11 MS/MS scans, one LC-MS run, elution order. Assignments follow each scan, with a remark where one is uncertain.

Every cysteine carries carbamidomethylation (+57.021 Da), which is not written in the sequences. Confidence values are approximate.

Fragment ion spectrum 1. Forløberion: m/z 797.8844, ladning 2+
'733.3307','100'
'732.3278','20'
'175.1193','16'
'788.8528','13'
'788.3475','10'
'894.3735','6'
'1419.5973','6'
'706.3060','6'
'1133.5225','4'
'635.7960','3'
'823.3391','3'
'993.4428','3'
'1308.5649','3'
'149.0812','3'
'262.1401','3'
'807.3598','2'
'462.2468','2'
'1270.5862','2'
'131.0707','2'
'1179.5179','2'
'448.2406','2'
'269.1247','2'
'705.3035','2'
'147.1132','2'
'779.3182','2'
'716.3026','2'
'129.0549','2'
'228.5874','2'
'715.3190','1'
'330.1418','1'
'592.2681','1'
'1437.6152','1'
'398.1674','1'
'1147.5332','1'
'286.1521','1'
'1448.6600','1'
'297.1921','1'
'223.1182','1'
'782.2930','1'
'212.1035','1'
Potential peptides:
1) GPGLHGCQPGSVSVDK, probability 90%
Theoretical neutral mass: 1593.7569 Da
Intensity explained: 10%
Backbone bonds with an ion: 7 of 15
Annotated peaks: 147.11 is y1 | 212.10 is b3 | 262.14 is y2 | 448.24 is y4 | 462.25 is b5 | 635.80 is y12^2 | 807.36 is b8 | 1133.52 is y11 | 1147.53 is b12 | 1270.59 is y12 | 1448.66 is b15

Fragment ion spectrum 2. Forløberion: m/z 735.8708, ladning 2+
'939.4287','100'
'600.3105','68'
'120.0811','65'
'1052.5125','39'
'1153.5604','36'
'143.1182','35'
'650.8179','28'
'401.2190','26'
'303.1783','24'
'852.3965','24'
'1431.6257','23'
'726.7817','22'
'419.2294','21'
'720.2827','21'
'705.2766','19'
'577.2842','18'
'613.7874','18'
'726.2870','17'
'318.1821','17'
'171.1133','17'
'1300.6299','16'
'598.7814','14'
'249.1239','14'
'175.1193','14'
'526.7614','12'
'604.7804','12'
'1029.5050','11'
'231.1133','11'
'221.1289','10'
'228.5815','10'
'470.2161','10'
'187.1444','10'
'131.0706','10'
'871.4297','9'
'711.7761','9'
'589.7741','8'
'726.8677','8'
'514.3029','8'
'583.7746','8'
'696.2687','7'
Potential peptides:
1) GIFTISDHPAEQR, probability 99%
Theoretical neutral mass: 1469.7263 Da
Intensity explained: 74%
Backbone bonds with an ion: 8 of 12
Annotated peaks: 120.08 is imm. F | 143.12 is a2 | 171.11 is b2 | 175.12 is y1 | 221.13 is FT-CO internal | 231.11 is FT-H2O internal | 249.12 is FT internal | 303.18 is y2 | 318.18 is b3 | 401.22 is b4-H2O | 419.23 is b4 | 470.22 is y8^2 | 514.30 is b5-H2O | 526.76 is y9^2 | 577.28 is y10^2 | 600.31 is y5 | 650.82 is y11^2 | 726.87 is precursor-H2O^2 | 852.40 is y7 | 871.43 is b8 | 939.43 is y8 | 1052.51 is y9 | 1153.56 is y10 | 1300.63 is y11

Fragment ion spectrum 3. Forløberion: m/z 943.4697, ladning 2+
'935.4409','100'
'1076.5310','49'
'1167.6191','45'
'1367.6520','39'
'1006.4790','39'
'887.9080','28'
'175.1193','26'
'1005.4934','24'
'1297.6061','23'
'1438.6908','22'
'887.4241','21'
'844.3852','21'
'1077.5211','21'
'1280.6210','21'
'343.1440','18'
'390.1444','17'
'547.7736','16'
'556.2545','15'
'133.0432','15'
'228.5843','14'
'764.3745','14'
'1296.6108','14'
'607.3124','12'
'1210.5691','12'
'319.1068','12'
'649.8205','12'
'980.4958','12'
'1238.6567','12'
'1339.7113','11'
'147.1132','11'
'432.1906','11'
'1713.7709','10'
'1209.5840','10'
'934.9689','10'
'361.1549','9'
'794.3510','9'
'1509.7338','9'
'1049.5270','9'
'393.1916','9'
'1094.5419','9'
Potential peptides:
1) ESTQTTAPHNIVSLMEK, probability 90%
Theoretical neutral mass: 1884.9251 Da
Intensity explained: 12%
Backbone bonds with an ion: 5 of 16
Annotated peaks: 147.11 is y1 | 607.31 is y5 | 1167.62 is y10 | 1238.66 is y11 | 1339.71 is y12

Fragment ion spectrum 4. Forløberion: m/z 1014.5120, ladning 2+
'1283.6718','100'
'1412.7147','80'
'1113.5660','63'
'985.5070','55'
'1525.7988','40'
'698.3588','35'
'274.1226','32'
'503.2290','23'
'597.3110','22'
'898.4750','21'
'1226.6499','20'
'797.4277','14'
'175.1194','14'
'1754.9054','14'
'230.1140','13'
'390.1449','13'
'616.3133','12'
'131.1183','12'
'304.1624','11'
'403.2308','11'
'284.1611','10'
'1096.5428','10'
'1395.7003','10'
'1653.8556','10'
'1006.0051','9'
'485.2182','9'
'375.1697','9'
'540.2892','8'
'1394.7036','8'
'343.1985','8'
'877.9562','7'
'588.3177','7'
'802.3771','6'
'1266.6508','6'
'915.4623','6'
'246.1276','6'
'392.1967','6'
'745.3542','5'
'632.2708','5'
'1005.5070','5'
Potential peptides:
1) LCTQLEGLQSTVTGHVER, probability 99%
Theoretical neutral mass: 2027.0106 Da
Intensity explained: 96%
Backbone bonds with an ion: 16 of 17
Annotated peaks: 175.12 is y1 | 230.11 is TQ internal | 246.13 is a2 | 274.12 is b2 | 304.16 is y2 | 343.20 is TQL internal | 375.17 is b3 | 390.14 is CTQ internal | 403.23 is y3 | 485.22 is b4-H2O | 503.23 is b4 | 540.29 is y4 | 588.32 is a5 | 597.31 is y5 | 616.31 is b5 | 698.36 is y6 | 745.35 is b6 | 797.43 is y7 | 802.38 is b7 | 877.96 is y16^2 | 898.48 is y8 | 915.46 is b8 | 985.51 is y9 | 1005.51 is precursor-H2O^2 | 1006.01 is precursor-NH3^2 | 1096.54 is y10-NH3 | 1113.57 is y10 | 1226.65 is y11 | 1266.65 is y12-NH3 | 1283.67 is y12 | 1394.70 is y13-H2O | 1395.70 is y13-NH3 | 1412.71 is y13 | 1525.80 is y14 | 1653.86 is y15 | 1754.91 is y16

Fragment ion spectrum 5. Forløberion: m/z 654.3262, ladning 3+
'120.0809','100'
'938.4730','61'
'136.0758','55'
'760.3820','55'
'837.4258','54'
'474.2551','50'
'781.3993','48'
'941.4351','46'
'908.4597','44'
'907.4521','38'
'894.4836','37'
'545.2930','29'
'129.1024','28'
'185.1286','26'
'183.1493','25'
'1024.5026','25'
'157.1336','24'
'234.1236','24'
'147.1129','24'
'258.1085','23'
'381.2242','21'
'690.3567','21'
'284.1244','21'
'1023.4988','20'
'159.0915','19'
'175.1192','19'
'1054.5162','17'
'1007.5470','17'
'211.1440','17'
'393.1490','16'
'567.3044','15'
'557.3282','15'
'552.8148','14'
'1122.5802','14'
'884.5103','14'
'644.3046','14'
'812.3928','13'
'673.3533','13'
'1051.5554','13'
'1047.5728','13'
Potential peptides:
1) WDKVDPAELFSQAPTEK, probability 99%
Theoretical neutral mass: 1959.9578 Da
Intensity explained: 41%
Backbone bonds with an ion: 9 of 16
Annotated peaks: 120.08 is imm. F | 129.10 is y1-H2O | 147.11 is y1 | 159.09 is imm. W | 284.12 is DPA internal | 474.26 is y4 | 545.29 is y5 | 644.30 is b5 | 673.35 is y6 | 760.38 is y7 | 812.39 is b7 | 907.45 is y8 | 941.44 is b8 | 1054.52 is b9

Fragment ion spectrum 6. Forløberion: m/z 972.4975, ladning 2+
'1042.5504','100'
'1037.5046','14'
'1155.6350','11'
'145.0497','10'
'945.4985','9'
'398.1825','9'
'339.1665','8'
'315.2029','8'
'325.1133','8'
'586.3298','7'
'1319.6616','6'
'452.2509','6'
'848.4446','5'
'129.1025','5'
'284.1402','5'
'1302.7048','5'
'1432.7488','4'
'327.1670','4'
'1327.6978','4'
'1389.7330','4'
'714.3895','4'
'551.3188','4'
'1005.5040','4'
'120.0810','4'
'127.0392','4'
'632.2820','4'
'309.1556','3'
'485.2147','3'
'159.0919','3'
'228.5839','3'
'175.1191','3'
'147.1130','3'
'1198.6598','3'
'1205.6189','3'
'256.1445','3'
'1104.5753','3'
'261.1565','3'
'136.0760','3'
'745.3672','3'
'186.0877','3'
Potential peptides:
1) ANPTQLNTVEFLWDPAK, probability 90%
Theoretical neutral mass: 1942.9789 Da
Intensity explained: 15%
Backbone bonds with an ion: 8 of 16
Annotated peaks: 120.08 is imm. F | 129.10 is y1-H2O | 147.11 is y1 | 159.09 is imm. W | 186.09 is b2 | 315.20 is y3 | 1005.50 is y8 | 1104.58 is y9 | 1205.62 is y10 | 1319.66 is y11 | 1432.75 is y12

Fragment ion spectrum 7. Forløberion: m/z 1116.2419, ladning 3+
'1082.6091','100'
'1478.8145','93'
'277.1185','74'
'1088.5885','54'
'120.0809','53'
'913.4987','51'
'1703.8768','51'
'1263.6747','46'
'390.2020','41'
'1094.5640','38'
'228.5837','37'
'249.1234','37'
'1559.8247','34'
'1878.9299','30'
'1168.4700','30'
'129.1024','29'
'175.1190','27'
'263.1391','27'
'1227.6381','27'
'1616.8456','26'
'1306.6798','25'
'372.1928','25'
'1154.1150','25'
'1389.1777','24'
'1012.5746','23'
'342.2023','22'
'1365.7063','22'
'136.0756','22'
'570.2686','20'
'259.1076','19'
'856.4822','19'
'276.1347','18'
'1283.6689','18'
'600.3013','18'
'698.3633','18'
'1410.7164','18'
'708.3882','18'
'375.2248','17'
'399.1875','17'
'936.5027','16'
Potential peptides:
1) EFLLDFQFMPACIQKPEGLPPISDVVLDK, probability 90%
Theoretical neutral mass: 3345.7029 Da
Intensity explained: 53%
Backbone bonds with an ion: 8 of 28
Annotated peaks: 120.08 is imm. F | 129.10 is y1-H2O | 249.12 is a2 | 259.11 is b2-H2O | 276.13 is FQ internal | 277.12 is b2 | 342.20 is LLD internal | 372.19 is b3-H2O | 375.22 is y3 | 390.20 is b3 | 570.27 is PACIQ internal | 600.30 is b5-H2O | 698.36 is PACIQK internal | 1082.61 is y10 | 1088.59 is y20^2 | 1154.12 is y21^2 | 1227.64 is y22^2 | 1478.81 is y14
Probable co-eluting peptide: DTVTISGPQAPVFEFVEQLR, charge 2, m/z 1117.08; its peaks: 175.12 is y1 | 1263.67 is y10 | 1559.82 is y13 | 1616.85 is y14 | 1703.88 is y15

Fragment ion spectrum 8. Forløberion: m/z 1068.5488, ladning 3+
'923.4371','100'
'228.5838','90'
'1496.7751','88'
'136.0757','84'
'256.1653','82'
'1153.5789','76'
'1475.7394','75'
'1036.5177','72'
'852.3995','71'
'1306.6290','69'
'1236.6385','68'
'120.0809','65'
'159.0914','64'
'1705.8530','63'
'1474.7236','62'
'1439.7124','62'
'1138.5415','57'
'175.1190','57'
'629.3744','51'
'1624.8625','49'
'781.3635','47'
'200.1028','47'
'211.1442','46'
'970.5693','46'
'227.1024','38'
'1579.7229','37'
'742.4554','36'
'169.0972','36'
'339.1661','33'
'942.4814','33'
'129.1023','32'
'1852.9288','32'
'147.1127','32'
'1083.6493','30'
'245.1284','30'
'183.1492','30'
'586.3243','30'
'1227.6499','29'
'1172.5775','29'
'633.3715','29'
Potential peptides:
1) AALAGGTTMILDHVFPDTGVSLLAAYEQWR, probability 90%
Theoretical neutral mass: 3202.6121 Da
Intensity explained: 43%
Backbone bonds with an ion: 10 of 29
Annotated peaks: 120.08 is imm. F | 136.08 is imm. Y | 159.09 is imm. W | 175.12 is y1 | 245.13 is y3^2 | 256.17 is b3 | 781.36 is y5 | 852.40 is y6 | 923.44 is y7 | 1036.52 is y8 | 1236.64 is y10 | 1474.72 is y27^2 | 1705.85 is y15 | 1852.93 is y16

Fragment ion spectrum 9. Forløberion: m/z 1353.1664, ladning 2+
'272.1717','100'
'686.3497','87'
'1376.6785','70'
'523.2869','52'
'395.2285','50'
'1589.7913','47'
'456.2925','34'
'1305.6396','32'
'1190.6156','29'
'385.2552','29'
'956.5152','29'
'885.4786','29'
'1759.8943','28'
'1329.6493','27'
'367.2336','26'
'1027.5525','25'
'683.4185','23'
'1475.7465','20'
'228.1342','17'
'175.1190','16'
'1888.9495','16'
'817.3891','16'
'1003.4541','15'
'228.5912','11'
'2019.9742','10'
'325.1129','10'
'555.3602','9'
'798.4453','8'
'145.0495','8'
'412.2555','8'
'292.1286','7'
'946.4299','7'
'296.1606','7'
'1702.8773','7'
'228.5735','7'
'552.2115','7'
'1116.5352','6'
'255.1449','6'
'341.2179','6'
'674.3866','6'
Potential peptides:
1) (-17.03)-QALVQYMEGLNVADYAASDQVALPR, probability 99%
Theoretical neutral mass: 2704.3167 Da
Intensity explained: 96%
Backbone bonds with an ion: 22 of 24
Annotated peaks: 175.12 is y1 | 228.13 is VQ internal | 255.14 is y2-NH3 | 272.17 is y2 | 292.13 is QY internal | 296.16 is b3 | 341.22 is LVQ internal | 367.23 is a4 | 385.26 is y3 | 395.23 is b4 | 412.26 is ALVQ internal | 456.29 is y4 | 523.29 is b5 | 552.21 is QYME internal | 555.36 is y5 | 683.42 is y6 | 686.35 is b6 | 798.45 is y7 | 817.39 is b7 | 885.48 is y8 | 946.43 is b8 | 956.52 is y9 | 1003.45 is b9 | 1027.55 is y10 | 1116.54 is b10 | 1190.62 is y11 | 1305.64 is y12 | 1329.65 is b12 | 1376.68 is y13 | 1475.75 is y14 | 1589.79 is y15 | 1702.88 is y16 | 1759.89 is y17 | 1888.95 is y18 | 2019.97 is y19

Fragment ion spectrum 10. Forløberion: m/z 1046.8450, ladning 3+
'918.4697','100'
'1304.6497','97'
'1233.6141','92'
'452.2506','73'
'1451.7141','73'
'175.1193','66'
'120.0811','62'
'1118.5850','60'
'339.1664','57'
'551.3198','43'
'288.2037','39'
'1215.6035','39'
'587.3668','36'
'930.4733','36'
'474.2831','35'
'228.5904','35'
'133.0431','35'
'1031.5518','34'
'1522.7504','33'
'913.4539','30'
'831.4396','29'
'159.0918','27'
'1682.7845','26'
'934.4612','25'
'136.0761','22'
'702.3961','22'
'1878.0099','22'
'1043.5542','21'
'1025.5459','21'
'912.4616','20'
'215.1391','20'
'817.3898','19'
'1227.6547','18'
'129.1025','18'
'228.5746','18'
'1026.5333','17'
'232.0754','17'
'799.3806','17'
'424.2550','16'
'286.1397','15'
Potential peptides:
1) ITLNCNTLIGDLGACAFADSLSEDLWLR, probability 99%
Theoretical neutral mass: 3137.5162 Da
Intensity explained: 78%
Backbone bonds with an ion: 19 of 27
Annotated peaks: 120.08 is imm. F | 133.04 is imm. C(cam) | 159.09 is imm. W | 175.12 is y1 | 215.14 is b2 | 232.08 is AC internal | 286.14 is IGD internal | 288.20 is y2 | 424.26 is b4-H2O | 474.28 is y3 | 587.37 is y4 | 702.40 is y5 | 799.38 is b7-H2O | 817.39 is b7 | 831.44 is y6 | 912.46 is b8-H2O | 913.45 is b8-NH3 | 918.47 is y7 | 930.47 is b8 | 1025.55 is b9-H2O | 1026.53 is b9-NH3 | 1031.55 is y8 | 1043.55 is b9 | 1118.59 is y9 | 1215.60 is b11 | 1233.61 is y10 | 1304.65 is y11 | 1451.71 is y12 | 1522.75 is y13 | 1682.78 is y14

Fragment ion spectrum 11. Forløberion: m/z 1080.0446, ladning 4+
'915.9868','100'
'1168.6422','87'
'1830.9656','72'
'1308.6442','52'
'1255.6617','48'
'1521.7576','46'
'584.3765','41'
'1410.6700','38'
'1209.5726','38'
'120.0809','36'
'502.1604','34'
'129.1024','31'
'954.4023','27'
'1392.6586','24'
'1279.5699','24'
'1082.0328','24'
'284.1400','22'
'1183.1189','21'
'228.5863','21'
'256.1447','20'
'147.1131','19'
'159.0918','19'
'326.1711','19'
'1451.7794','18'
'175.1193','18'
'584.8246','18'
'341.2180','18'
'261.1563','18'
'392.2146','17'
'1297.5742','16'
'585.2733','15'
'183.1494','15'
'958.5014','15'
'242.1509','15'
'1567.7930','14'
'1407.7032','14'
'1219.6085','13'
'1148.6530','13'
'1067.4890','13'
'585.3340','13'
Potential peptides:
1) EKNEALLGELFSSPHLQMLLNPECDPWPLDMQPLLNK, probability 60%
Annotated peaks: 120.08 is imm. F | 129.10 is y1-H2O | 147.11 is y1 | 159.09 is imm. W | 261.16 is y2 | 326.17 is PLD internal | 341.22 is LLN internal | 502.16 is PECD internal | 584.38 is y5 | 584.82 is y10^2 | 585.27 is PLDMQ internal | 958.50 is y8 | 1168.64 is y10 | 1183.12 is b21^2 | 1451.78 is y12

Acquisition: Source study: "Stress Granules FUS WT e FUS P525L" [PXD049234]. The sample material stems from Homo sapiens. The study characterises the protein content of stress granules in a neural human cell model carrying wild-type FUS or the ALS-linked FUS P525L mutant. Stress granules induced by arsenite were immunoprecipitated through GFP-tagged G3BP1, with beads-only controls, in triplicate. Enzyme used for proteolysis: trypsin. Fragmentation: HCD; instrument: Orbitrap Exploris 480.